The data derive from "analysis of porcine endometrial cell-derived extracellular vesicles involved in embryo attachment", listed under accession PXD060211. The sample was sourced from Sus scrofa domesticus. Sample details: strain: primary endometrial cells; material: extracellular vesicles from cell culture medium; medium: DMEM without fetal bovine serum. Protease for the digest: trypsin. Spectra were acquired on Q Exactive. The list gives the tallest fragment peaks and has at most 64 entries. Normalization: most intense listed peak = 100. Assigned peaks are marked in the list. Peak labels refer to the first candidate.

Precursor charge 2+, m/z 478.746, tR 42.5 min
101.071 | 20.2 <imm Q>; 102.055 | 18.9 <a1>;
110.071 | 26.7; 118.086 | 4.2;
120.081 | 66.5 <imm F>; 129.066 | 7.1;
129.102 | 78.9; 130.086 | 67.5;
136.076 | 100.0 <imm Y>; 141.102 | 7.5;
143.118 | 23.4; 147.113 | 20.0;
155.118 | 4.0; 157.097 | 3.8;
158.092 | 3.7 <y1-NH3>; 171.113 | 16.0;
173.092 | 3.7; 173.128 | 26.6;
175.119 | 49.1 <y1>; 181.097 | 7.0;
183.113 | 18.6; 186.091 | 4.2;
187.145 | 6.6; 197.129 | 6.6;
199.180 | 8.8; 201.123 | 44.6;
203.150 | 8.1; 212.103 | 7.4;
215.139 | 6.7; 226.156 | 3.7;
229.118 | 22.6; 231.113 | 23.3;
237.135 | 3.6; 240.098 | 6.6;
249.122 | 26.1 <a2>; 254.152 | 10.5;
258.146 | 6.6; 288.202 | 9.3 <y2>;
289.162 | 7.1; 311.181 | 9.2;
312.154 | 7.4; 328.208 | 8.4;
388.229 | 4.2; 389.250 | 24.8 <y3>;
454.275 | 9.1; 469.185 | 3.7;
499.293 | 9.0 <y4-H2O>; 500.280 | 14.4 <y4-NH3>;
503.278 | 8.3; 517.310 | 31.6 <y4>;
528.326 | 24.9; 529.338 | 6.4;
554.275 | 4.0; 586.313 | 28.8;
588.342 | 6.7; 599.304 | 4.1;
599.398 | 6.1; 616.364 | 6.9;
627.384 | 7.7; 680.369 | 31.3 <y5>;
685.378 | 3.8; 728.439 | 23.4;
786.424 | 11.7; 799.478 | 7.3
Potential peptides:
#1 EFYQTLR [uncertain]
#2 EFYQTIR [uncertain]
These differ only by I and L, which have the same mass.
Measured neutral mass: 955.477 Da